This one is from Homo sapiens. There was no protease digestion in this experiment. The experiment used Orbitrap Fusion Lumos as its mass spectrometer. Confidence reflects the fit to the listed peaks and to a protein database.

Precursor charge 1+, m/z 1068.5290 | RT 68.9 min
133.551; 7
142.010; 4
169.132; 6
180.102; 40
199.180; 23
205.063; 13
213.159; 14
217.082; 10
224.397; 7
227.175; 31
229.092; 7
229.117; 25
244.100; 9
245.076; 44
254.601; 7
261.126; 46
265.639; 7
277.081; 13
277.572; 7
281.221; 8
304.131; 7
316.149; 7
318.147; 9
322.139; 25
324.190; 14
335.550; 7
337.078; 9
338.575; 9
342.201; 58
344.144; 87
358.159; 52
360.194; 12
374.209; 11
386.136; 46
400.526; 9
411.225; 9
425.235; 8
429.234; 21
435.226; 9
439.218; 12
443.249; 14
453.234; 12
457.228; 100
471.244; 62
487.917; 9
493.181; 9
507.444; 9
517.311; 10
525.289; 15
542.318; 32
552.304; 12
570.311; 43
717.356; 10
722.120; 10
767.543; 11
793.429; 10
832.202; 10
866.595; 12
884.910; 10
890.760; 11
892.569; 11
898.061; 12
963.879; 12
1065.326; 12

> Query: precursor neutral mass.
By the relation M = (m/z − 1.00728) × 1, M is 1067.522 Da.

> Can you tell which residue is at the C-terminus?
Tyrosine [Y].

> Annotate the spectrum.
y3 +M[Oxidation]GY = 386.136 | b2 +IL = 227.175 | b3 +D = 342.201 | b4 +E = 471.244 | b5 +V = 570.311 | y3-CH4SO = 322.139 | y4-CH4SO = 435.226 | b4-H2O = 453.234 | b5-H2O = 552.304 | a2 = 199.180 | a4 = 443.249 | a5 = 542.318 | internal-IM[Oxidation]G = 318.147 | internal-DEV = 344.144 | internal-LDE = 358.159 | internal-VIM[Oxidation] = 360.194 | internal-LDEV = 457.228

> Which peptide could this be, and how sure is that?
ILDEVIM[Oxidation]GY (confident)

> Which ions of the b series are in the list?
b2, b3, b4 and b5.

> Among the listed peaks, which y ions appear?
y3.

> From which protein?
Kinesin-like protein KIF11 (KIF11, P52732), residues 89 to 97.

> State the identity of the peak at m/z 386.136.
m/z 386.136 corresponds to y3, i.e. the last 3 residues (MGY), charge 1+.